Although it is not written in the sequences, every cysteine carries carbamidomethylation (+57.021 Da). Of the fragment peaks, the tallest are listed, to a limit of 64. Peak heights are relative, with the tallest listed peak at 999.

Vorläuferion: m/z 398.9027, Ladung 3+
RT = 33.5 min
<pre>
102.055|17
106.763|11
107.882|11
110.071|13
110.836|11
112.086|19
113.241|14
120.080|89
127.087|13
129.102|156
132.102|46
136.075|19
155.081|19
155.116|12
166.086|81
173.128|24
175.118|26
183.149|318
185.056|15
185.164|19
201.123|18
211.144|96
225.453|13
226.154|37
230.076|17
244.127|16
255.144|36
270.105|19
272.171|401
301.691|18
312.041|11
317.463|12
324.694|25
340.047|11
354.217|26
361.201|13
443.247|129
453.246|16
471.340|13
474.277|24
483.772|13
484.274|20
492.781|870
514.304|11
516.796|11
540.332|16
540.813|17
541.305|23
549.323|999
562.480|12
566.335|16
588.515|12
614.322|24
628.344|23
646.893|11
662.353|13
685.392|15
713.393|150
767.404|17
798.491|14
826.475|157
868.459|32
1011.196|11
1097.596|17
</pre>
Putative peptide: PLVTRNIEPR [99%]
Modifications: none
Elemental formula: C52H91N17O15
Precursor error: -1.5 ppm
Share of listed intensity explained: 69%
Bond coverage: 6 of 9
Source protein: Actin-binding protein WASF2 (WASF2, Q9Y6W5)
Species: Homo sapiens
Measured neutral mass: 1193.686 Da
What each peak is: 549.32 is y9++, 492.78 is y8++, 272.17 is y2, 183.15 is a2, 443.25 is y7++, 211.14 is b2, 255.14 is y2-NH3, 868.46 is y7-NH3, 175.12 is y1, 173.13 is int(VT-CO), 628.34 is y5, 112.09 is imm. R-NH3, 201.12 is int(VT), 102.06 is imm. E, 540.81 is y9-NH3++, 483.77 is y8-H2O++

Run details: Sampled organism(s): Homo sapiens. Cleavage enzyme: trypsin. Fragmented using HCD.